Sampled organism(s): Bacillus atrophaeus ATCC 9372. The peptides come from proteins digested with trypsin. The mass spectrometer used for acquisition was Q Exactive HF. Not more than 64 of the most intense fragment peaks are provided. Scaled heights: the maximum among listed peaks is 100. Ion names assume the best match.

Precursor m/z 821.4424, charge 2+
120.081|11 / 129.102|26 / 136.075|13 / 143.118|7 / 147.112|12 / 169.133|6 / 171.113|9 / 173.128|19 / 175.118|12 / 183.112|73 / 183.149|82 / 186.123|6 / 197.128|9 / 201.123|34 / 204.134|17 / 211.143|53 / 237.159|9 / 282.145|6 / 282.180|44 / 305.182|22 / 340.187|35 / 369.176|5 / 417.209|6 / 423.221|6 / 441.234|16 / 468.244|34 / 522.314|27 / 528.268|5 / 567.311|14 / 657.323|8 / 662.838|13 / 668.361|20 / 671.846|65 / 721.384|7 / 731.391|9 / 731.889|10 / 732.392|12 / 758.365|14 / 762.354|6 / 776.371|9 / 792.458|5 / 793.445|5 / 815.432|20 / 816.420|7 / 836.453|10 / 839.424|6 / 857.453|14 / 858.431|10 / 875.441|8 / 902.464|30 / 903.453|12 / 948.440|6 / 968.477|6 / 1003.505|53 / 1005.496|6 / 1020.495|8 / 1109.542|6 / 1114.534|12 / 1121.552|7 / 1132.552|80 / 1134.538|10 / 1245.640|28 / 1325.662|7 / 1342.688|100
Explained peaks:
| m/z | ion |
|---|---|
| 147.112 | y1 +K |
| 204.134 | y2 +G |
| 305.182 | y3 +T |
| 468.244 | y4 +Y |
| 567.311 | y5 +V |
| 668.361 | y6 +T |
| 815.432 | y7 +F |
| 902.464 | y8 +S |
| 1003.505 | y9 +T |
| 1132.552 | y10 +E |
| 1245.640 | y11 +L |
| 1342.688 | y12 +P |
| 671.846 | y12^2 |
| 721.384 | y13^2 +V |
| 201.123 | b2 +VT |
| 129.102 | y1-H2O |
| 186.123 | y2-H2O |
| 1114.534 | y10-H2O |
| 1325.662 | y12-NH3 |
| 662.838 | y12-H2O^2 |
| 183.112 | b2-H2O |
| 282.180 | b3-H2O |
| 173.128 | a2 |
| 169.133 | int VP-CO |
| 183.149 | int PL-CO |
| 197.128 | int VP |
| 211.143 | int PL |
| 340.187 | int PLE |
| 441.234 | int PLET |
| 528.268 | int PLETS |
| 120.081 | F immonium |
| 136.075 | Y immonium |
Proposed peptide: VTVPLETSFTVYTGK [99%]
Chemical formula: C76H120N16O24 | Matched intensity: 77% | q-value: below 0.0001 | Protein's organism: Bacillus atrophaeus